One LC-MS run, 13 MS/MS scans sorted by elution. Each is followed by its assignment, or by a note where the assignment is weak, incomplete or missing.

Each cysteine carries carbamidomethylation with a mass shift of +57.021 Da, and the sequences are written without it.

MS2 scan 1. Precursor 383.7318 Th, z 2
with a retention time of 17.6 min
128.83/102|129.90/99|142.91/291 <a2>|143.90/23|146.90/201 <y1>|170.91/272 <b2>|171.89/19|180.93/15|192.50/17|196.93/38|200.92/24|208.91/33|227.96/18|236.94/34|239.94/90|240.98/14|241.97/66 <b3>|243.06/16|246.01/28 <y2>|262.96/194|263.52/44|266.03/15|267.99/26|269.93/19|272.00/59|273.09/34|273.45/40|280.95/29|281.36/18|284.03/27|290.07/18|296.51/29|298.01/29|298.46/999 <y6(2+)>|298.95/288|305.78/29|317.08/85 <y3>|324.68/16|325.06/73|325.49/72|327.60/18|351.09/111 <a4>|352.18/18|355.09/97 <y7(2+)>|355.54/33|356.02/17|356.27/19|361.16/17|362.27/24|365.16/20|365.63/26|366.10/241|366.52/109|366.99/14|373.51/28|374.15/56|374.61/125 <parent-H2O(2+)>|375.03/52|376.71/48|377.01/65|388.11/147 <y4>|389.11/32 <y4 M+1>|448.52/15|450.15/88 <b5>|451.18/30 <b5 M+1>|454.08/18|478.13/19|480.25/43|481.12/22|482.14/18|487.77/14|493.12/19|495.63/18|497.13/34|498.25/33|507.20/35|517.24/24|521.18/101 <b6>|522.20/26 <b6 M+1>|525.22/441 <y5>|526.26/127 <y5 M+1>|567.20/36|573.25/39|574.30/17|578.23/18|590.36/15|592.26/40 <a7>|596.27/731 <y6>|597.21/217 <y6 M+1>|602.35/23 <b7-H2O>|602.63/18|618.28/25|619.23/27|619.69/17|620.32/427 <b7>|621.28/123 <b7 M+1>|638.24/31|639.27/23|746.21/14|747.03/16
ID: GLAHAAVK (prob. 95%)

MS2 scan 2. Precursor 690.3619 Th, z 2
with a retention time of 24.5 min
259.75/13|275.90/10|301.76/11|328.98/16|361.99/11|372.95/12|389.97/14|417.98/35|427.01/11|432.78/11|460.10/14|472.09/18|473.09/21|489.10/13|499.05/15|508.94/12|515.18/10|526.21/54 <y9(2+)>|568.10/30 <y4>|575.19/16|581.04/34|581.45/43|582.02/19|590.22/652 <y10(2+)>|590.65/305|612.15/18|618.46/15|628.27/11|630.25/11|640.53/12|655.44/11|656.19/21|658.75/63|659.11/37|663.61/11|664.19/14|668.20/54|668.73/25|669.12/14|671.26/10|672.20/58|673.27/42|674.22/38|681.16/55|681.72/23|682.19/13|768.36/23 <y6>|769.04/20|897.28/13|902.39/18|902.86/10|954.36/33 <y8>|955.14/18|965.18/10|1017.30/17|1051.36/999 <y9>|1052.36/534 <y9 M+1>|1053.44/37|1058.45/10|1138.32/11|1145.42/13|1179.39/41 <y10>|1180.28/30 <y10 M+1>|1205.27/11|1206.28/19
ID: TVKPGESITYER (prob. 95%)

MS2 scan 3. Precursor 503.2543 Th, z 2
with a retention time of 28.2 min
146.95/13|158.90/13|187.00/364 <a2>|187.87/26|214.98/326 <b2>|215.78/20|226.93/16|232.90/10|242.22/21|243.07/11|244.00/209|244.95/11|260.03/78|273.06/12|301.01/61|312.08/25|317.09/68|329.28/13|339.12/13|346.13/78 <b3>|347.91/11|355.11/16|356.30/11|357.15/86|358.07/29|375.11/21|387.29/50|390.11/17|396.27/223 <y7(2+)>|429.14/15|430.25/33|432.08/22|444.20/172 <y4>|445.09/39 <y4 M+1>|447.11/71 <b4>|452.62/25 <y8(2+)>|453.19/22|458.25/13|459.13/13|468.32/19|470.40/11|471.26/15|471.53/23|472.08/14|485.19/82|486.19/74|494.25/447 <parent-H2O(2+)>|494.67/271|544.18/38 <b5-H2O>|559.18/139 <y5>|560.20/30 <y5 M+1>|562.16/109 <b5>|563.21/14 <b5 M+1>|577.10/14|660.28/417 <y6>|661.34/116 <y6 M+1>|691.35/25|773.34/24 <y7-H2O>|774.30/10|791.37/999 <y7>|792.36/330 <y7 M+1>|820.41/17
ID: TLMTDPATR (prob. 85%)

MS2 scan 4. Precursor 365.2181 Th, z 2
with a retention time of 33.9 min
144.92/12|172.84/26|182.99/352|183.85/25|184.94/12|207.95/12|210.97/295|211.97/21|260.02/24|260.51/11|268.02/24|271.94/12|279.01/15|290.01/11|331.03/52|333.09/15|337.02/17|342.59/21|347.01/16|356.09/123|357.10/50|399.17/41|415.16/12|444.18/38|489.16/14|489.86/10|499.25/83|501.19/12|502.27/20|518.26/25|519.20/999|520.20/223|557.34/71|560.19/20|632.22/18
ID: no confident match

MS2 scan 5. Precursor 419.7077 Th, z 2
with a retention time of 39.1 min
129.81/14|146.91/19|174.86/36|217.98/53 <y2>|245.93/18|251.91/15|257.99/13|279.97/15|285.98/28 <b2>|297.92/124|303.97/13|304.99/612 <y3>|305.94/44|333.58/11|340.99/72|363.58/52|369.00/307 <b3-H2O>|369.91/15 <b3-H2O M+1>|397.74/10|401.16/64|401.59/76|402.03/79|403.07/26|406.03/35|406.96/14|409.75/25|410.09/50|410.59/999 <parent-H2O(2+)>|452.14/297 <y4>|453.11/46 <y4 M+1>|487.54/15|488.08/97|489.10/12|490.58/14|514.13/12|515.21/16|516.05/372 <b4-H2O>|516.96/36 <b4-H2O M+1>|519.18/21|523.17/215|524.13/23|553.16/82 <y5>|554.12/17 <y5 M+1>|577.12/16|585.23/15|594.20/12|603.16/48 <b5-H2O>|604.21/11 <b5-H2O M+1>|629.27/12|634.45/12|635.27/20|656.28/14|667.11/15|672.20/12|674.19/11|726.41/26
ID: (ac)-SRTM(ox)SAK (prob. 60%)

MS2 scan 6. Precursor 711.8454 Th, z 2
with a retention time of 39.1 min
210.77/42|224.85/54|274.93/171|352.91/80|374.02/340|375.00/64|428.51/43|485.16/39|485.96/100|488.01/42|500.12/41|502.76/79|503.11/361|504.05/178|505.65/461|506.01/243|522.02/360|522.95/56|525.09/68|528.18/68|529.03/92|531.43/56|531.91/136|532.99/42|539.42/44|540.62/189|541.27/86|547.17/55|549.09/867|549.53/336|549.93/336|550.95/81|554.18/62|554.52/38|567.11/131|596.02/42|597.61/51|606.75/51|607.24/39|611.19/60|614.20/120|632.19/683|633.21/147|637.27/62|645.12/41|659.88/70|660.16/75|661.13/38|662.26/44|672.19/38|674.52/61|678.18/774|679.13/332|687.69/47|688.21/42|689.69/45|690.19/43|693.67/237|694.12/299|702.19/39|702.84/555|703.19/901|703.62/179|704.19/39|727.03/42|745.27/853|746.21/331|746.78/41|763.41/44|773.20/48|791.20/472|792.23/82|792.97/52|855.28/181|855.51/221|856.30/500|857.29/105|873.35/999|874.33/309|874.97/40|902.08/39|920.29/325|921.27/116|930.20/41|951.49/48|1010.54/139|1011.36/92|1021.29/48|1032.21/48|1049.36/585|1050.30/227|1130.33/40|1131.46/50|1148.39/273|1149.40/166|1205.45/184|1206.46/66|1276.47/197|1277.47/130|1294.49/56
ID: unidentified

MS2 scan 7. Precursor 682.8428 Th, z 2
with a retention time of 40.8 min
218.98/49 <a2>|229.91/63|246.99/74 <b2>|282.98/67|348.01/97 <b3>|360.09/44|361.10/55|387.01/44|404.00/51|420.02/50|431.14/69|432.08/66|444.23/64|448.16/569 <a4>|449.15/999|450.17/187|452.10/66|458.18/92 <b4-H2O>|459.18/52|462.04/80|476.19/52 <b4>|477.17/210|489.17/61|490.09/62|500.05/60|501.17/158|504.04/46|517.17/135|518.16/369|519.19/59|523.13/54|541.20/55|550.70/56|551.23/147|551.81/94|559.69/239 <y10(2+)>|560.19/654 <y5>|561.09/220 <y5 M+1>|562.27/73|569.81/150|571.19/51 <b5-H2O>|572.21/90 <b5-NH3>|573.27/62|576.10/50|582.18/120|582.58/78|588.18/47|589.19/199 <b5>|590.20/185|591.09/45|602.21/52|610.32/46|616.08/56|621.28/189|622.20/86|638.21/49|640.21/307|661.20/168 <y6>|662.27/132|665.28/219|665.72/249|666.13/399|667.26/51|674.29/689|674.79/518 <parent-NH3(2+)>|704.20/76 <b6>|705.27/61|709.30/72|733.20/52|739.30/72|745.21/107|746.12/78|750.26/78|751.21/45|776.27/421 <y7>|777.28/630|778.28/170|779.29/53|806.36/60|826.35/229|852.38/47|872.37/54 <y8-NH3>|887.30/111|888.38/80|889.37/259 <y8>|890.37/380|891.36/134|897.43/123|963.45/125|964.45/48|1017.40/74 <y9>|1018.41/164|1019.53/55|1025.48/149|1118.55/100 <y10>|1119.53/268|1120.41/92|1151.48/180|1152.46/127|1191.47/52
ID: FVTQIDTGDNVR (prob. 90%)

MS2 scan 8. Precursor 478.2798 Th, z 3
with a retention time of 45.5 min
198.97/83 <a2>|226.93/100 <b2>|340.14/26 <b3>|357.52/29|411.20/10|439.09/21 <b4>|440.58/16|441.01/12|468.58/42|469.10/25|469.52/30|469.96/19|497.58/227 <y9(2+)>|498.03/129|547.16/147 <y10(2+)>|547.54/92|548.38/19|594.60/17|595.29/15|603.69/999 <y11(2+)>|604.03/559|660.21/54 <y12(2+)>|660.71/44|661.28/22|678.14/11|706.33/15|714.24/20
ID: ILLVPQTEGGLHR (prob. 80%)

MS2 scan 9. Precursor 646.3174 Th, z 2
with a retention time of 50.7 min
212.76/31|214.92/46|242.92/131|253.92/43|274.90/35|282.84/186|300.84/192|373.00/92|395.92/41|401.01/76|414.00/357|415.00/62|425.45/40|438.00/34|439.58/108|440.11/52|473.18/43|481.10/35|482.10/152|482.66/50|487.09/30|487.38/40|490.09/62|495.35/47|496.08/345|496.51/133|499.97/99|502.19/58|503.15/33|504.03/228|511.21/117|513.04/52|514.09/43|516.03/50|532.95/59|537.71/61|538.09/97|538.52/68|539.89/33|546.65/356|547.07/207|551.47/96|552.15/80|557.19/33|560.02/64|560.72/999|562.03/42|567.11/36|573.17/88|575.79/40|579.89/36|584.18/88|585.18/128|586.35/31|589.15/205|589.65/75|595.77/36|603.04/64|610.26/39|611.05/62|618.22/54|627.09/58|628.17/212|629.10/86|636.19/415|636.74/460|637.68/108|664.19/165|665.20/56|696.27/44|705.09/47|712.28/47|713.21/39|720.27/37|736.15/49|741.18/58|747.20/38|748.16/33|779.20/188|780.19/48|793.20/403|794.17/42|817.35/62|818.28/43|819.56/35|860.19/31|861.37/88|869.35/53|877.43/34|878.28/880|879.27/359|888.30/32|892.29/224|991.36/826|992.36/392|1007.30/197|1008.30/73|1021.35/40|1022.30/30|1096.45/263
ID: no reliable match

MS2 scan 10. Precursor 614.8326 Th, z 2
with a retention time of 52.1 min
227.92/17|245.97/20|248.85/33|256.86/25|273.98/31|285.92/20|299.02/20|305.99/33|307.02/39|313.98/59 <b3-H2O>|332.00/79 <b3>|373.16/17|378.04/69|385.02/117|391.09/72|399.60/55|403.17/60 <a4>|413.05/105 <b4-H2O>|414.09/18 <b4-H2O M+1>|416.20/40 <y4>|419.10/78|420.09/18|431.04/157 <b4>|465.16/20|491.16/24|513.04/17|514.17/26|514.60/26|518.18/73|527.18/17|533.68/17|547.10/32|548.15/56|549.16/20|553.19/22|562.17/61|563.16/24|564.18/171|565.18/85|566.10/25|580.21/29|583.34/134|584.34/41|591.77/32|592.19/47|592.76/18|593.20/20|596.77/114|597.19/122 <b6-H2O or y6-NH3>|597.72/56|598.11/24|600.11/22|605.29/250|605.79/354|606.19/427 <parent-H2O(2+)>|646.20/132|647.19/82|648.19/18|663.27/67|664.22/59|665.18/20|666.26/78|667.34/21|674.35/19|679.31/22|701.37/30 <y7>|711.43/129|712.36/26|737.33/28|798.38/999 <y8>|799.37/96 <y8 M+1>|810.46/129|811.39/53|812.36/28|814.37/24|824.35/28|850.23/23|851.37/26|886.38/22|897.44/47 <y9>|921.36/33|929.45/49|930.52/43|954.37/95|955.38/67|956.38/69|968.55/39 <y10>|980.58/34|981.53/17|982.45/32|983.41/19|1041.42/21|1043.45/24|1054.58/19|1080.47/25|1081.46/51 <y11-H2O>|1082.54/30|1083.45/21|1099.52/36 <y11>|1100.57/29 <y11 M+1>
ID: EMAVPSTPVIGK (prob. 75%)

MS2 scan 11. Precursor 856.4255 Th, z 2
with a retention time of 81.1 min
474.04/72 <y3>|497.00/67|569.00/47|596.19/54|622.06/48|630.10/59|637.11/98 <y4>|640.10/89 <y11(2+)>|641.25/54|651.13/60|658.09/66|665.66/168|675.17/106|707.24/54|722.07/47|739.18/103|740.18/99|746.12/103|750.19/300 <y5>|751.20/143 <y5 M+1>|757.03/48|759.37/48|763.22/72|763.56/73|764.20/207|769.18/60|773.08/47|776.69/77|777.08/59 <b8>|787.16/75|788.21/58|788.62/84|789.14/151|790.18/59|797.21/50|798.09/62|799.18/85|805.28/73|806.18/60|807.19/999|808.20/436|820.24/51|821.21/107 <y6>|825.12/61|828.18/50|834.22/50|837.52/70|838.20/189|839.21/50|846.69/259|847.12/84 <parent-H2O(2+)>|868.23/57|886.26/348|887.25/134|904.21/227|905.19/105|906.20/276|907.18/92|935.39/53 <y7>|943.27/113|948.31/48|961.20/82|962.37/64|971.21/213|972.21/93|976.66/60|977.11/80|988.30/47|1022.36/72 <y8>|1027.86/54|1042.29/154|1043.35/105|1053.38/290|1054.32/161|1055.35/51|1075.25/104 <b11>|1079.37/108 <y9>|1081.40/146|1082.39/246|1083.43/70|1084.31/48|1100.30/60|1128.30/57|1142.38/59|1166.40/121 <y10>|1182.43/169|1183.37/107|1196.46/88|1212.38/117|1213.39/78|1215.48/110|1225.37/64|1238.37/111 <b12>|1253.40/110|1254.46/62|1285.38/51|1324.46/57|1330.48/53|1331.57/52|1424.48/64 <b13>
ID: AMTELSGSNAIYWIR (prob. 90%)

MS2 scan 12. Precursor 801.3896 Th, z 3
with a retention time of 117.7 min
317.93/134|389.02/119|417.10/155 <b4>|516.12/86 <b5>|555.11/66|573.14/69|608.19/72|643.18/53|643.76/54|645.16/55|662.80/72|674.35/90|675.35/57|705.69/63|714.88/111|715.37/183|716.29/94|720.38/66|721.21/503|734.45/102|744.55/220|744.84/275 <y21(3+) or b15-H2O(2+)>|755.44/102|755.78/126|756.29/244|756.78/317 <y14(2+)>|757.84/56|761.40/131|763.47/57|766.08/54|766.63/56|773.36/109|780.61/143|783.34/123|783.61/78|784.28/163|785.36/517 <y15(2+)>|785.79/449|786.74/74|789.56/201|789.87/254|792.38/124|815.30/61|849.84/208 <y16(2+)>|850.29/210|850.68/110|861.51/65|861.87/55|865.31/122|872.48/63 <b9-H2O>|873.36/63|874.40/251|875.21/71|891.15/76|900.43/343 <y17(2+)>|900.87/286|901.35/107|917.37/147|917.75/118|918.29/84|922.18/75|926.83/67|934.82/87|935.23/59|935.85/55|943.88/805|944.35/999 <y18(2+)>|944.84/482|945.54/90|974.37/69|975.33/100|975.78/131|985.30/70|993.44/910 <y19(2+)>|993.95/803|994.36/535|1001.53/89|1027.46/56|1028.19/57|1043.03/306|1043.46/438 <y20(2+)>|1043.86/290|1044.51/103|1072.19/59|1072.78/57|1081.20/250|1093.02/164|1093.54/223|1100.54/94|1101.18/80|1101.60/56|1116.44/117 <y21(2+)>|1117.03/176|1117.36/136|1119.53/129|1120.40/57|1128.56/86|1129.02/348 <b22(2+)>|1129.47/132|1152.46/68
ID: VAFVVSTEGGMDIEAVAHDTPEK (prob. 98%)

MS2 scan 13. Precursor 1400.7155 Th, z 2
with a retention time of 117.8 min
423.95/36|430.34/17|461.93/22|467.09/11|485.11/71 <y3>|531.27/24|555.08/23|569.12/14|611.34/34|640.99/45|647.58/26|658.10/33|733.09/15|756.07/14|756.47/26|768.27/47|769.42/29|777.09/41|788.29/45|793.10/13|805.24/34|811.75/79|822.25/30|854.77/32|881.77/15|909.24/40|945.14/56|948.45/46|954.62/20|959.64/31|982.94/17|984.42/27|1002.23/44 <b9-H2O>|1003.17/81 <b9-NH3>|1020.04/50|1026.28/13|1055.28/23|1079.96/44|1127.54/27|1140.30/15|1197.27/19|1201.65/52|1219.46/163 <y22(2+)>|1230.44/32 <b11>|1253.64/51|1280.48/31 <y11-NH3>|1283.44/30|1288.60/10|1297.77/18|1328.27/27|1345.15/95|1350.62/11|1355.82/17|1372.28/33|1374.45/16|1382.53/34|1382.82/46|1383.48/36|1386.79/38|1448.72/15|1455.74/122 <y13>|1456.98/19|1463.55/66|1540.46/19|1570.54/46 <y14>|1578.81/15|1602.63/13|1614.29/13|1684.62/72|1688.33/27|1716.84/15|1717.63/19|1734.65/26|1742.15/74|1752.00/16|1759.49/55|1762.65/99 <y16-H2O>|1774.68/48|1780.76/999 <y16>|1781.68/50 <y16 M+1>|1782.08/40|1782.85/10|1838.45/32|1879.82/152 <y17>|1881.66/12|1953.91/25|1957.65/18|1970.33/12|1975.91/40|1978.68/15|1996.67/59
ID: FSQPYQGIVPLDGTTLEEIAGVYFR (prob. 95%)

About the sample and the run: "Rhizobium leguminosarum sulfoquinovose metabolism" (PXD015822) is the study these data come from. The sample was taken from Rhizobium cf. leguminosarum. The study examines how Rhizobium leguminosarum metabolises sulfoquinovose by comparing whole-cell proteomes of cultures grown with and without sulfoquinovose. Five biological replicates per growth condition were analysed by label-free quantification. The sample: material: whole cell lysate; treatment: sulfoquinovose. The digesting enzyme was trypsin. For these measurements the instrument was LTQ Orbitrap Elite and fragmentation was done by CID. MS2 resolution: low (0.5 m/z tolerance).